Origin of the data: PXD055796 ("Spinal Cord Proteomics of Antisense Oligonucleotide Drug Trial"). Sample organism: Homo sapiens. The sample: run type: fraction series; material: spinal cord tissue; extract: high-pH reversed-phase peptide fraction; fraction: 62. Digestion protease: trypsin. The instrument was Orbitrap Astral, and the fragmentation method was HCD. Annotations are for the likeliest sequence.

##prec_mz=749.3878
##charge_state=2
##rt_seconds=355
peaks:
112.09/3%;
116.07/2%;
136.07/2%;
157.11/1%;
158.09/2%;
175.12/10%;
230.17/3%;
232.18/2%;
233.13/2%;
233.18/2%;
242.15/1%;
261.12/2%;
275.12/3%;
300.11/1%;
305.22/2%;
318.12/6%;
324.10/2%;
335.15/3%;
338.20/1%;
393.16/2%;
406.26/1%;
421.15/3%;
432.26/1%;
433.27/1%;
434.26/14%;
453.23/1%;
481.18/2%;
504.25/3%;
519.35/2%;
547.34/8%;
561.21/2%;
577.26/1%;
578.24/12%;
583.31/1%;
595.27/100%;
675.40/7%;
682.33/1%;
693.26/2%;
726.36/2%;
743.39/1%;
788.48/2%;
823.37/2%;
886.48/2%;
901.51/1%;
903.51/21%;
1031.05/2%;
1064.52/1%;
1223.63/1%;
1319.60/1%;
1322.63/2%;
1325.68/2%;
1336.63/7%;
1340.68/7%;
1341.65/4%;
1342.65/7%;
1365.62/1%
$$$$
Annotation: 175.12 y1 +R, 335.15 y2 +C(cam), 595.27 y4 +PY, 823.37 y6 +LD, 1064.52 y8 +IQ, 434.26 b1 +(tmtpro)-E, 547.34 b2 +I, 675.40 b3 +Q, 788.48 b4 +L, 903.51 b5 +D, 157.11 y1-H2O, 158.09 y1-NH3, 318.12 y2-NH3, 481.18 y3-NH3, 578.24 y4-NH3, 693.26 y5-NH3, 886.48 b5-NH3, 406.26 a1, 519.35 a2, 233.13 PY-CO internal, 242.15 IQ internal, 261.12 PY internal, 324.10 YC(cam) internal, 421.15 PYC(cam) internal, 112.09 imm R-NH3, 136.07 imm Y
Top hit: (tmtpro)-EIQLDPYC(cam)R
P(correct): 99%
Modified residues: a TMTpro tag on the N-terminus and carbamidomethylation on C8
Molecular formula: C59[13C]7H105N15[15N]2O20S
Precursor mass error: -0.5 ppm
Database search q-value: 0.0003
Protein's organism: Homo sapiens
Neutral mass: 1496.761 Da
Order not fixed by the main ion series: P6-Y7